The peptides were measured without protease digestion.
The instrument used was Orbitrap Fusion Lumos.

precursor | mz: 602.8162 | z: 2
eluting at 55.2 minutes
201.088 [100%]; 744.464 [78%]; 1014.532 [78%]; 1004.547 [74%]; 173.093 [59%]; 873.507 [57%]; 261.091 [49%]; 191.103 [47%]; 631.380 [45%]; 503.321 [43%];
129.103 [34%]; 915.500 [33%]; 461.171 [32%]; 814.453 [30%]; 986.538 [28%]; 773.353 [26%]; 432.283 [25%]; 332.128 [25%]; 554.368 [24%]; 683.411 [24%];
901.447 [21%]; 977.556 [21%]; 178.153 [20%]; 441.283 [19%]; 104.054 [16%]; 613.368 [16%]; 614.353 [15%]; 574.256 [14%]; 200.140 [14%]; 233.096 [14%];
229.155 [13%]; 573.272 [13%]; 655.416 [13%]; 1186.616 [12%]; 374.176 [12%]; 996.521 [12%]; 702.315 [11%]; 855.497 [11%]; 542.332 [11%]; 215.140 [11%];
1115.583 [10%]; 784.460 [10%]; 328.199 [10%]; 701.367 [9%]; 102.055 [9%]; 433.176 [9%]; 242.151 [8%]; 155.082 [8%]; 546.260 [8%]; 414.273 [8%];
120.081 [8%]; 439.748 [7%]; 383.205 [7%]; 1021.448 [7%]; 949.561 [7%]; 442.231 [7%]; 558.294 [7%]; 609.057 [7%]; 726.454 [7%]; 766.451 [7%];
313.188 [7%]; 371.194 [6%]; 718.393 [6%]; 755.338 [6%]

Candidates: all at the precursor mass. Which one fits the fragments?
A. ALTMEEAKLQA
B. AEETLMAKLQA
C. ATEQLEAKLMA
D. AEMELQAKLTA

Candidate D. Match counts for b and y ions: 3 for A, 4 for B, 3 for C and 17 for D.

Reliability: confident
Marked peaks: 191.103: y2; 432.283: y4; 503.321: y5; 631.380: y6; 744.464: y7; 873.507: y8; 1004.547: y9; 201.088: b2; 332.128: b3; 461.171: b4; 574.256: b5; 702.315: b6; 773.353: b7; 901.447: b8; 1014.532: b9; 1115.583: b10; 558.294: b10++; 414.273: y4-H2O; 613.368: y6-H2O; 614.353: y6-NH3; 726.454: y7-H2O; 855.497: y8-H2O; 986.538: y9-H2O; 755.338: b7-H2O; 996.521: b9-H2O; 173.093: a2; 433.176: a4; 546.260: a5; 200.140: int(AK); 215.140: int(LT); 233.096: int(EM-CO); 242.151: int(LQ); 261.091: int(EM); 313.188: int(LQA); 328.199: int(QAK); 371.194: int(ELQ); 374.176: int(MEL); 441.283: int(LQAK); 442.231: int(ELQA); 102.055: E immonium; 104.054: M immonium